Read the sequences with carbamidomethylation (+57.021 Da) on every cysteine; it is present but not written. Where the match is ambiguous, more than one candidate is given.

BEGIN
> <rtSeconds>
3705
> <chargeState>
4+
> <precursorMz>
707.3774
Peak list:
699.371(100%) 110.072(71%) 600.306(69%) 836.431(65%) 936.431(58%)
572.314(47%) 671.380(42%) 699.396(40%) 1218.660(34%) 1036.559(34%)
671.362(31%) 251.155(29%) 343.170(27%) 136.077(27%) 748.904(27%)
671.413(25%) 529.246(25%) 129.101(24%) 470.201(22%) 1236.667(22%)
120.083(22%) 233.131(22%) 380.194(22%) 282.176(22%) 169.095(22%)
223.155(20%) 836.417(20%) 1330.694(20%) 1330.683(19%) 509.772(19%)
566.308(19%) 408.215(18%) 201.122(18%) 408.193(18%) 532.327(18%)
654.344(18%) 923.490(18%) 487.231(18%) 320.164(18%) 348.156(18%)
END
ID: RADGSLVHISISPYPAILHEYVSSSK, highly likely
Elemental formula: C127H200N34O39 | Calculated monoisotopic mass: 2825.4712 Da | Mass error: +3.3 ppm | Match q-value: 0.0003 | Protein match: Intraflagellar transport protein 80 homolog (Ift80, Q8K057) | Residues: 575-600 | Protein's organism: Mus musculus | Precursor neutral mass: 2825.480 Da | Order not fixed by the main ion series: R1-D3, G4-S5, I9-S10, I11-S12, P13-Y14, P15-L18, H19-V22, S23-K26
Fragment assignments:
- 408.215: y4
- 936.431: y8
- 1330.694: y12
- 343.170: b3
- 487.231: b5
- 600.306: b6
- 699.371: b7
- 836.431: b8
- 1036.559: b10
- 1236.667: b12
- 748.904: b14++
- 129.101: y1-H2O
- 470.201: b5-NH3
- 509.772: b10-H2O++
- 566.308: b11-H2O++
- 1218.660: b12-H2O
- 572.314: a6
- 671.380: a7
- 169.095: int PA
- 201.122: int SL
- 348.156: int SPY
- 380.194: int LHE
- 110.072: Imm-H
- 136.077: Imm-Y

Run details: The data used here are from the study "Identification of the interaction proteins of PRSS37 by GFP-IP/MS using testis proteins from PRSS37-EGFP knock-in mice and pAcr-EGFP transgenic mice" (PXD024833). Sample: Mus musculus. The sample: material: testis; genotype: pAcr-EGFP transgenic; extract: anti-GFP immunoprecipitation. Digested with trypsin. MS instrument: TripleTOF 5600.